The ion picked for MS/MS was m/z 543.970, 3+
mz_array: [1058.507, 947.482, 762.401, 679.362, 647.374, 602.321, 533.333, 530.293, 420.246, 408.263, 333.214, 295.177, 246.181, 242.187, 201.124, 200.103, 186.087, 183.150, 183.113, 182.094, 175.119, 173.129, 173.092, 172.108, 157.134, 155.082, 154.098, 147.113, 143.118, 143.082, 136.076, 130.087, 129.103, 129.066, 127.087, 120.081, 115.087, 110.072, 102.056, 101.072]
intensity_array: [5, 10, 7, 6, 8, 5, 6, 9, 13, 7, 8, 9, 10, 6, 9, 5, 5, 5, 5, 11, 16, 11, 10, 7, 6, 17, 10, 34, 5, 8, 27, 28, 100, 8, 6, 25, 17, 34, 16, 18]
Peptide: QALLKQGQDNLSSVK picked at isotope +1
Estimated confidence: very likely
Could also be: none in contention
Modified residues: none; Molecular formula: C69H121N21O24; Theoretical neutral mass: 1627.8893 Da; Matched intensity: 53%; Source protein: Endoplasmic reticulum resident protein 29 (ERP29, P30040); Species: Homo sapiens; Measured neutral mass: 1628.888 Da (M+1 peak)
Identified fragments: 129.103 y1-H2O, 147.113 y1, 130.087 y1-NH3, 101.072 a1, 420.246 y4, 182.094 b2-H2O, 246.181 y2, 947.482 y9, 295.177 b3-H2O, 333.214 y3, 647.374 y6, 172.108 a2, 762.401 y7, 408.263 b4-H2O, 533.333 y5, 200.103 b2, 1058.507 y10-NH3, 602.321 y11++

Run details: The sample material stems from Homo sapiens. Sample conditions: material: peripheral blood mononuclear cells; treatment: inflammatory stimulation; extract: cytoplasmic protein fraction; method: Q Exactive, shotgun LC-MS/MS. Enzymatic digestion was performed using trypsin. Fragmentation type: HCD.